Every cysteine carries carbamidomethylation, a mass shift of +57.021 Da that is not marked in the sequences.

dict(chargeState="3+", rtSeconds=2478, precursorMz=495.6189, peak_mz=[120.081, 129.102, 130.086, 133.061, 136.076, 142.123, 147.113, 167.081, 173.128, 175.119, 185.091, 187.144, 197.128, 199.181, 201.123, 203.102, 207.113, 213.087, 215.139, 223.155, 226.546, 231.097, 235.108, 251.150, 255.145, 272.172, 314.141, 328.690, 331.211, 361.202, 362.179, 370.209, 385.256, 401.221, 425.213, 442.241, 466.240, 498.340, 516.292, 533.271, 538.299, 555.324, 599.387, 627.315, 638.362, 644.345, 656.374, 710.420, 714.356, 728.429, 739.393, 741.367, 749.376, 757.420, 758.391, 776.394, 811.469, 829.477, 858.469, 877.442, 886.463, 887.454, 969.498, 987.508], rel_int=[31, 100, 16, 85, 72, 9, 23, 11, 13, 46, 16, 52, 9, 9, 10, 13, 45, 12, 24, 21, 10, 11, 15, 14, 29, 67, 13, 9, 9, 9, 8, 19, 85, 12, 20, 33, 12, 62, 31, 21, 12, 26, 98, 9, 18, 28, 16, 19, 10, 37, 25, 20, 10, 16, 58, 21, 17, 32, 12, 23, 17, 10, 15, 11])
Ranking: {"KGQQLTTETILPR": 0.99}
Modifications: none; Elemental formula: C64H113N19O21; Intensity explained: 51%; Species: Fervidobacterium pennivorans; Measured neutral mass: 1483.835 Da
Labelled peaks:
175.119,y1
185.091,TT-18 internal
187.144,LT-28 internal
197.128,LT-18 internal
203.102,TT internal
213.087,TE-18 internal
215.139,LT internal
231.097,TE internal
255.145,y2-17
272.172,y2
328.690,b6^2
370.209,b7-18^2
385.256,y3
425.213,b4-17
442.241,b4
498.340,y4
538.299,b5-17
555.324,b5
599.387,y5
638.362,b6-18
656.374,b6
710.420,y6-18
728.429,y6
757.420,b7
811.469,y7-18
829.477,y7
858.469,a8
886.463,b8
969.498,b9-18
987.508,b9

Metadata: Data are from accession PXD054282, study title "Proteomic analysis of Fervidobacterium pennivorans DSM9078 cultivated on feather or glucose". Origin (species): Fervidobacterium pennivorans DSM 9078. Conditions of this sample: strain: DSM 9078; genome: CP003260. Protein cleavage by trypsin. Acquisition was done on Orbitrap Exploris 480.